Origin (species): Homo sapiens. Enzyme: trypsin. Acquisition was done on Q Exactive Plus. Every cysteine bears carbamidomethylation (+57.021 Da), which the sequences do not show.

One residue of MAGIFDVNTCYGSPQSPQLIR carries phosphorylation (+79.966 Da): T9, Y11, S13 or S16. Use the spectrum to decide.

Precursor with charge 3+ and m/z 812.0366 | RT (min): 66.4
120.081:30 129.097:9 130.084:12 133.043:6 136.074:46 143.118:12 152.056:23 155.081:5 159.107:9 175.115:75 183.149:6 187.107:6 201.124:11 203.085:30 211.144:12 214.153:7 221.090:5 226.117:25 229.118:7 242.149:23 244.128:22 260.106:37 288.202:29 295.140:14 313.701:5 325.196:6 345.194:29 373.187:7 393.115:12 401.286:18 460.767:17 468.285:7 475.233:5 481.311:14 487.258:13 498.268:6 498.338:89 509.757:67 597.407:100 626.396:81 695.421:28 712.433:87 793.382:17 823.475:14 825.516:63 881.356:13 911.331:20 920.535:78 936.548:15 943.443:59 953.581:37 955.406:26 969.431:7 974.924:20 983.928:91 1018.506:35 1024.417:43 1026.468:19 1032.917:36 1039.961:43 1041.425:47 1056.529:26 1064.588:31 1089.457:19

A fit to y8++ at 509.757, y6 at 793.382 and y8 at 1018.506 is obtained with S16 and not with S13. S16 accounts for y8++ at 509.757, y6 at 793.382 and y8 at 1018.506, which Y11 cannot do. The signal assigned to y8++ at 509.757, y6 at 793.382 and y8 at 1018.506 is compatible with S16 and not with T9. It sits on S16: MAGIFDVNTCYGSPQS[Phospho]PQLIR.

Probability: 0.99
Peak annotations:
* 120.081 = F immonium
* 133.043 = C(cam) immonium
* 136.074 = Y immonium
* 175.115 = y1
* 203.085 = b2
* 242.149 = int AGI
* 260.106 = b3
* 288.202 = y2
* 313.701 = y5++
* 345.194 = a4
* 373.187 = b4
* 393.115 = int PQS[Phospho]
* 401.286 = y3
* 460.767 = y8-H3PO4++
* 509.757 = y8++
* 626.396 = y5
* 695.421 = y6-H3PO4
* 793.382 = y6
* 823.475 = y7-H3PO4
* 920.535 = y8-H3PO4
* 1018.506 = y8
* 1064.588 = y10-H3PO4